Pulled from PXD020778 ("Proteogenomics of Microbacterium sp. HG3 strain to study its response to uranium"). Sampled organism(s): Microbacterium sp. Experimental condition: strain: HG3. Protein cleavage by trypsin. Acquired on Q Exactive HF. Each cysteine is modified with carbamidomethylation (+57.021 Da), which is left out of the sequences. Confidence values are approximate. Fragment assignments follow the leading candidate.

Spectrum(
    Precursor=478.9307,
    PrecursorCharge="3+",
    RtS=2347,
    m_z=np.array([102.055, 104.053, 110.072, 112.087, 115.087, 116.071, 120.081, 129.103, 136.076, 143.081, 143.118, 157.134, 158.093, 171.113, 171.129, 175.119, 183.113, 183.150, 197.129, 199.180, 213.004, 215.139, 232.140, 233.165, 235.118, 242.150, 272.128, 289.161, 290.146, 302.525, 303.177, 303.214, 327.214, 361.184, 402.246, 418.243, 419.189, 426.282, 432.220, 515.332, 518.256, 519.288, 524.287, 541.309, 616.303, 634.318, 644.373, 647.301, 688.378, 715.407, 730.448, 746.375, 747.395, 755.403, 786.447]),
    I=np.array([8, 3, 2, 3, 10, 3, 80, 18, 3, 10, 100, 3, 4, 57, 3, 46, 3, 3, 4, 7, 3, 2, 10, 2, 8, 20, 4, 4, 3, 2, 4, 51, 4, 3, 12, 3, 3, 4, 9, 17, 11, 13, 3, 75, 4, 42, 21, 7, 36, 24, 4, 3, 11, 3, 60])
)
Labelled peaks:
* 175.12 = y1 +R
* 303.21 = y2 +K
* 418.24 = y3 +D
* 519.29 = y4 +T
* 634.32 = y5 +D
* 747.40 = y6 +I
* 327.21 = b3 +RLG
* 426.28 = b4 +V
* 541.31 = b5 +D
* 688.38 = b6 +F
* 158.09 = y1-NH3
* 616.30 = y5-H2O
* 524.29 = b5-NH3
* 143.12 = int LG-CO
* 171.11 = int LG
* 112.09 = Imm-R-NH3
* 120.08 = Imm-F
Candidate: RLGVDFIDTDKR - firm, 99%
PTMs: none | Molecular formula: C62H103N19O20 | Intensity explained: 63% | Bonds covered: 9 of 11 | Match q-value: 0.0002 | Residues the ladder does not order: R1-G3